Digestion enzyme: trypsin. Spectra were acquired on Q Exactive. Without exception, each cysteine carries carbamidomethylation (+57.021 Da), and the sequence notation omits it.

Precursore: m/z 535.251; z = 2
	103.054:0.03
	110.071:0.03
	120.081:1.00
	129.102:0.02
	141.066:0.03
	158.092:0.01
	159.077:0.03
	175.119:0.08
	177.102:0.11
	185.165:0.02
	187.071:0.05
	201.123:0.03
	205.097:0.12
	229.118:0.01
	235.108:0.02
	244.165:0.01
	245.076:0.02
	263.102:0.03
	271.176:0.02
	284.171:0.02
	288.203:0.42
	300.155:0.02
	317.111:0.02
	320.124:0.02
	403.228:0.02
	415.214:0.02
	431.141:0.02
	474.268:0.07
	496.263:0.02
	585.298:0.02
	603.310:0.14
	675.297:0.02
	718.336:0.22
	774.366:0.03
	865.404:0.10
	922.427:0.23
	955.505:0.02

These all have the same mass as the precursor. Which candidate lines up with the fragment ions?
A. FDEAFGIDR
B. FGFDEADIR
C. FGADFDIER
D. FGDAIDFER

Answer B: FGFDEADIR. Matched b and y ions per candidate: 4 for A, 9 for B, 4 for C and 5 for D.

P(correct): 0.99
Ion assignments: 175.119 y1, 288.203 y2, 403.228 y3, 474.268 y4, 603.310 y5, 718.336 y6, 865.404 y7, 922.427 y8, 205.097 b2, 158.092 y1-NH3, 271.176 y2-NH3, 585.298 y5-H2O, 177.102 a2, 159.077 int(AD-CO), 187.071 int(AD), 201.123 int(DI-CO), 229.118 int(DI), 235.108 int(FD-CO), 245.076 int(DE), 263.102 int(FD), 300.155 int(ADI), 320.124 int(GFD), 431.141 int(DEAD), 120.081 F immonium